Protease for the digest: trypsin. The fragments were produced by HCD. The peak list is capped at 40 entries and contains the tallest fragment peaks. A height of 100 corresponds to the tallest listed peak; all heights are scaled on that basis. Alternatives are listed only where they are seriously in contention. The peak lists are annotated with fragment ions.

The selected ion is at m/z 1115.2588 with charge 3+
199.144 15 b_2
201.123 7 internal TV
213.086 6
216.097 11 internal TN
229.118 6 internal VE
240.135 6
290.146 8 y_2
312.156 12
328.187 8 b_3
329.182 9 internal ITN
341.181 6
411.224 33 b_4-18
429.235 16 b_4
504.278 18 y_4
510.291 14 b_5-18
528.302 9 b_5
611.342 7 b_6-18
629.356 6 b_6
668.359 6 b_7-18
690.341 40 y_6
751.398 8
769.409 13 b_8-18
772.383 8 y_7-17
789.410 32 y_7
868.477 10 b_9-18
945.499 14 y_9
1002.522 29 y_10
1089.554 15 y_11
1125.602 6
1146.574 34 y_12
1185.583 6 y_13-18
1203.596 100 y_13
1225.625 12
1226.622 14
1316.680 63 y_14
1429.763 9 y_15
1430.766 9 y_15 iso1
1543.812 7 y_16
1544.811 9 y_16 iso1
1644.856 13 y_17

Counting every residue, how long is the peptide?
35 residues in total.

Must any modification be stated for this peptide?
No.

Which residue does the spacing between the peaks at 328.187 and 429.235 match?
Measured gap 101.048 versus residue mass 101.048: a match to threonine (T).

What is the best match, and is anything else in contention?
VVETVTGTVGSLIDASGITNILGGSGGVVGETIDR
Probability correct: 0.99
Other possibilities: nothing close

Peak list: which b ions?
b2, b3, b4, b5 and b6.

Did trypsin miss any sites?
The peptide contains none.

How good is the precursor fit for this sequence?
m/z calculated: 1115.2579. Resulting error: +0.8 ppm.

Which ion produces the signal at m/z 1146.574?
m/z: 1146.574 | Ion: y_12 | Description: the last 12 residues (GSGGVVGETIDR), charge 1+